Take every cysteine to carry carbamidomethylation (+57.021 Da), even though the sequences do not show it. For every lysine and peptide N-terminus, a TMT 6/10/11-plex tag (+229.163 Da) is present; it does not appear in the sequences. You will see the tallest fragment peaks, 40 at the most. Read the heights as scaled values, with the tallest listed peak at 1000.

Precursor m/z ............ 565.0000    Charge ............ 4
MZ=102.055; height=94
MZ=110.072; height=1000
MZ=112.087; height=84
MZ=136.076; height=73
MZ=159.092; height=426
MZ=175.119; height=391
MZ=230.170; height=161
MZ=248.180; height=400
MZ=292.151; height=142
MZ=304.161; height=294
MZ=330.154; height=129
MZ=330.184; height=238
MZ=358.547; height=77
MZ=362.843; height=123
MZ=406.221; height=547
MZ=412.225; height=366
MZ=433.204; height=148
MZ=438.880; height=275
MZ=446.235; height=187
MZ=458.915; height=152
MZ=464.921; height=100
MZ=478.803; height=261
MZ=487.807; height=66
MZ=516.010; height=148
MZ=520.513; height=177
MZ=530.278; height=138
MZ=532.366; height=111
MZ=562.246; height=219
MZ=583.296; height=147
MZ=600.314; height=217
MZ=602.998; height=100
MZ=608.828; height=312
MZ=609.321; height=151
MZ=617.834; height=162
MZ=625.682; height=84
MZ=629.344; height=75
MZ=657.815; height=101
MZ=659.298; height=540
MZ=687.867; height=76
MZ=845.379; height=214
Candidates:
#1 RGHGS[Phospho]RGS[Phospho]LDWPEEER (confidence 0.90)
Mods: phosphorylation on S5 and phosphorylation on S8
Formula: C85[13C]4H140N29[15N]O35P2
Precursor error: +1.4 ppm
Backbone bonds with an ion: 6 of 15
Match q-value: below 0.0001
Source protein: Centrosomal protein of 170 kDa protein B (Cep170b, Q80U49)
Position in protein: 1025-1040
Species: Mus musculus
Stretches of unproven order: R1-D10
Peaks accounted for: 175.119 y1, 304.161 y2, 433.204 y3, 562.246 y4, 659.298 y5, 330.154 y5 2+, 845.379 y6, 657.815 b10-H3PO4 2+, 102.055 immonium E, 110.072 immonium H, 112.087 immonium R-NH3, 159.092 immonium W, 230.170 tag ion

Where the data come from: This sample is of Mus musculus origin. Experimental condition: method: TMT labelled, phosphopeptide enrichment, LC-MS/MS. Protease: trypsin. Fragmentation technique: HCD.